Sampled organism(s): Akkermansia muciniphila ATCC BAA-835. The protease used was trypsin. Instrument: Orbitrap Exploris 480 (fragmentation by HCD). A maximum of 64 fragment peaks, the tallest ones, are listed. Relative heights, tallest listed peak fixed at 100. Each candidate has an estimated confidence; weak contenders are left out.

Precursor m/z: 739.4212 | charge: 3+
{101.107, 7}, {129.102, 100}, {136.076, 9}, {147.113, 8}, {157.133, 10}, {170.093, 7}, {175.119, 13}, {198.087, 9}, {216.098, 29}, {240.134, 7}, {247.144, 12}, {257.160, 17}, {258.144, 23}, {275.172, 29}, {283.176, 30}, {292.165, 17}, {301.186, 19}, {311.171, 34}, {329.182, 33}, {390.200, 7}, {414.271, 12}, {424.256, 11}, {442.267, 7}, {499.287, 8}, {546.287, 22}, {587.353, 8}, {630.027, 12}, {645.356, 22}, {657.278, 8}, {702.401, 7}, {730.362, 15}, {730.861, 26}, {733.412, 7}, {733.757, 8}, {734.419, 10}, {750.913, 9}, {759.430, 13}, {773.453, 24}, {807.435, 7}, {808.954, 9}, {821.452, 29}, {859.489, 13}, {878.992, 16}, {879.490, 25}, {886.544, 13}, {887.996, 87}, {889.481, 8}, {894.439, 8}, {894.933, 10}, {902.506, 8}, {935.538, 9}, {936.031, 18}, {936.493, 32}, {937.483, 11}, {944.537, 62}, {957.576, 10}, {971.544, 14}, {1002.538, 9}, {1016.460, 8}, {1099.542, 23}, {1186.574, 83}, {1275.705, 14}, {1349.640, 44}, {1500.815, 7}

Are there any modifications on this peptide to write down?
The answer is no.

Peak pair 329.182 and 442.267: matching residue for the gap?
They sit 113.085 apart, and that matches leucine or isoleucine (L/I) (residue mass 113.084).

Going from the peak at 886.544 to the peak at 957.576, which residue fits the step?
The distance between the peaks is 71.032, which fits the residue mass of alanine (A), 71.037.

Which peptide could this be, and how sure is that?
GGTILGTVNKGNFAIKVGVDQK
P(correct): 0.99
Lower-ranked matches: nothing close

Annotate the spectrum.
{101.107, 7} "K immonium", {129.102, 100} "y(1)-H2O", {136.076, 9} "?", {147.113, 8} "y(1)", {157.133, 10} "?", {170.093, 7} "?", {175.119, 13} "?", {198.087, 9} "b(3)-H2O", {216.098, 29} "b(3)", {240.134, 7} "?", {247.144, 12} "?", {257.160, 17} "y(2)-H2O", {258.144, 23} "y(2)-NH3", {275.172, 29} "y(2)", {283.176, 30} "?", {292.165, 17} "?", {301.186, 19} "a(4)", {311.171, 34} "b(4)-H2O", {329.182, 33} "b(4)", {390.200, 7} "y(3)", {414.271, 12} "a(5)", {424.256, 11} "b(5)-H2O", {442.267, 7} "b(5)", {499.287, 8} "b(6)", {546.287, 22} "y(5)", {587.353, 8} "?", {630.027, 12} "?", {645.356, 22} "y(6)", {657.278, 8} "?", {702.401, 7} "y(13)++", {730.362, 15} "?", {730.861, 26} "?", {733.412, 7} "parent-H2O+++", {733.757, 8} "?", {734.419, 10} "?", {750.913, 9} "y(14)-NH3++", {759.430, 13} "y(14)++", {773.453, 24} "y(7)", {807.435, 7} "?", {808.954, 9} "y(15)++", {821.452, 29} "?", {859.489, 13} "y(16)++", {878.992, 16} "y(17)-H2O++", {879.490, 25} "y(17)-NH3++", {886.544, 13} "y(8)", {887.996, 87} "y(17)++", {889.481, 8} "?", {894.439, 8} "?", {894.933, 10} "?", {902.506, 8} "?", {935.538, 9} "y(18)-H2O++", {936.031, 18} "y(18)-NH3++", {936.493, 32} "?", {937.483, 11} "?", {944.537, 62} "y(18)++", {957.576, 10} "y(9)", {971.544, 14} "b(20)++", {1002.538, 9} "?", {1016.460, 8} "?", {1099.542, 23} "?", {1186.574, 83} "?", {1275.705, 14} "y(12)", {1349.640, 44} "?", {1500.815, 7} "y(14)-NH3"
Probably co-isolated: KYSYDSFALVER [z=2] - 175.119 y(1), 292.165 b(2), 587.353 y(5), 734.419 y(6), 821.452 y(7), 1099.542 y(9), 1186.574 y(10), 1349.640 y(11)